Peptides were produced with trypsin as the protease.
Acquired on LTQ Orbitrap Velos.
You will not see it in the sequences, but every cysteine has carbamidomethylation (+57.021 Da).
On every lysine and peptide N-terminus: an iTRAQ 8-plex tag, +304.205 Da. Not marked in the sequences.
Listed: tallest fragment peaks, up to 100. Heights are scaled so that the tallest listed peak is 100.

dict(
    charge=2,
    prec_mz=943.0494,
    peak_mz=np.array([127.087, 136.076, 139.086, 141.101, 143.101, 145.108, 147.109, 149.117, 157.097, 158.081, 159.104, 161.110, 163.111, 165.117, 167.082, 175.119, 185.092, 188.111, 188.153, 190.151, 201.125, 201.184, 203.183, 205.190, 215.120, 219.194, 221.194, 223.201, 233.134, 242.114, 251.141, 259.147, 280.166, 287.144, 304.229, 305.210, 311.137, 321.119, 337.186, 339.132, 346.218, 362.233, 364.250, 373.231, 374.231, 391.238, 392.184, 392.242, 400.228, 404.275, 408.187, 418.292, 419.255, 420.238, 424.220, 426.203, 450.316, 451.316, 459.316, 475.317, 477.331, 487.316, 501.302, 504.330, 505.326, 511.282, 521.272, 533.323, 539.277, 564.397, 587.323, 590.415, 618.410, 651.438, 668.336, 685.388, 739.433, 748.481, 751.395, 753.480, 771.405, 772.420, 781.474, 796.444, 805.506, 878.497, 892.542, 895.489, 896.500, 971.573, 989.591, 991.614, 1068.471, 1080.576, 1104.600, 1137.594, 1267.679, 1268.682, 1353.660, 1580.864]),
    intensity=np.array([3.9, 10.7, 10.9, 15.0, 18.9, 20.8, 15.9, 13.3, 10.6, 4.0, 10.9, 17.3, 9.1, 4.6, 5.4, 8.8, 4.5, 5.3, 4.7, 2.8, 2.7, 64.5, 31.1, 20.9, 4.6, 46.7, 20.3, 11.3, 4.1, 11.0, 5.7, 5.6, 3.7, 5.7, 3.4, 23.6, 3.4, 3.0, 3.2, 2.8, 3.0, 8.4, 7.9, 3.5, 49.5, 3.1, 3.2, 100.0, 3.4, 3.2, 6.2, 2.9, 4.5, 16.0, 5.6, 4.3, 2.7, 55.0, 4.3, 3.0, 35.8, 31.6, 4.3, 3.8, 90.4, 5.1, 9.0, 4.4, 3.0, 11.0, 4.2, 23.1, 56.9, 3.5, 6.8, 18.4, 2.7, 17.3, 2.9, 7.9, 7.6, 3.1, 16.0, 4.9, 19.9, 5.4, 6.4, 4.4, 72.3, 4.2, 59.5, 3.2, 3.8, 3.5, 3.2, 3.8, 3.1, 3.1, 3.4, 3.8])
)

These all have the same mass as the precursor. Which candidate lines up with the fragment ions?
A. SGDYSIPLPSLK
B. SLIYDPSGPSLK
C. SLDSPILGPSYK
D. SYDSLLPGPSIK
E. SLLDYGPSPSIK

The answer is SLIYDPSGPSLK, option B. b and y ions with a match: 6 for A, 16 for B, 3 for C, 8 for D and 11 for E.

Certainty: 99%
Peaks accounted for:
ion	m/z
immonium Y	136.076
PS-CO internal	157.097
PS-H2O internal	167.082
PS internal	185.092
PSG internal	242.114
cleaved tag	305.210
a(1)	364.250
b(1)	392.242
y(1)	451.316
a(2)	477.331
b(2)-H2O	487.316
b(2)	505.326
PSGPSL internal	539.277
y(2)	564.397
a(3)	590.415
b(3)	618.410
y(3)	651.438
y(4)	748.481
a(4)	753.480
b(4)	781.474
y(5)	805.506
b(5)-H2O	878.497
y(6)	892.542
b(5)	896.500
y(7)-H2O	971.573
y(7)	989.591
b(7)	1080.576
y(8)	1104.600
b(8)	1137.594
y(9)	1267.679
y(9) 13C	1268.682